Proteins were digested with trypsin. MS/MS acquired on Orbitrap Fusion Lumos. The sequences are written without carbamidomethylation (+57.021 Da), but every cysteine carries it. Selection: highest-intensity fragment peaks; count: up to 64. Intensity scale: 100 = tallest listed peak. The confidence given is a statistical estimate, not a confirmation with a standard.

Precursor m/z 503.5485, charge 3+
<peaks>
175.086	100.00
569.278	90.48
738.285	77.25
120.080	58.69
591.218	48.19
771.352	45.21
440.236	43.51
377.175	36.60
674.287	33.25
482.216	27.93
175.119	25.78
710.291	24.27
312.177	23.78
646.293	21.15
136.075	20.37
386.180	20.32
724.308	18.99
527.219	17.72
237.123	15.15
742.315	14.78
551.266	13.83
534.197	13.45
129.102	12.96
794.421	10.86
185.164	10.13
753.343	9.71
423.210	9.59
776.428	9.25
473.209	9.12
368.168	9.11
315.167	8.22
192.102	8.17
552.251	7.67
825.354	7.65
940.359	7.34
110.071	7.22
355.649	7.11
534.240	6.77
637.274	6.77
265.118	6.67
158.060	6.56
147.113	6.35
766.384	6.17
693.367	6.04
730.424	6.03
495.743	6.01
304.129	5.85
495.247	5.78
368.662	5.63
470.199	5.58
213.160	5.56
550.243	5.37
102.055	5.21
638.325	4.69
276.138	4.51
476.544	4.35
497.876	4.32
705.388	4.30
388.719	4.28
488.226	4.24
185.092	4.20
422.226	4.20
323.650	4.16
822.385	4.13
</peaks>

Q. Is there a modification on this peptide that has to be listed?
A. Yes, the peptide bears oxidation on M1 and oxidation on W7.

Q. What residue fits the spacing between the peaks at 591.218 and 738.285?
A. Observed 147.067, residue mass 147.068, matched to phenylalanine (F).

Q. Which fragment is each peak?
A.
| m/z | ion |
|---|---|
| 175.12 | y1 |
| 312.18 | y2 |
| 440.24 | y3 |
| 569.28 | y4 |
| 771.35 | y5 |
| 386.18 | y5++ |
| 488.23 | y7++ |
| 534.20 | b4 |
| 591.22 | b5 |
| 738.29 | b6 |
| 940.36 | b7 |
| 422.23 | y3-H2O |
| 423.21 | y3-NH3 |
| 551.27 | y4-H2O |
| 552.25 | y4-NH3 |
| 276.14 | y4-H2O++ |
| 753.34 | y5-H2O |
| 377.18 | y5-H2O++ |
| 470.20 | b4-CH4SO |
| 527.22 | b5-CH4SO |
| 674.29 | b6-CH4SO |
| 710.29 | a6 |
| 482.22 | prec-CH4SO+++ |
| 497.88 | prec-NH3+++ |
| 102.06 | imm. E |
| 110.07 | imm. H |
| 120.08 | imm. F |

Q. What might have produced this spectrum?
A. M[Oxidation]RDDGFW[Oxidation]EQHR (90%)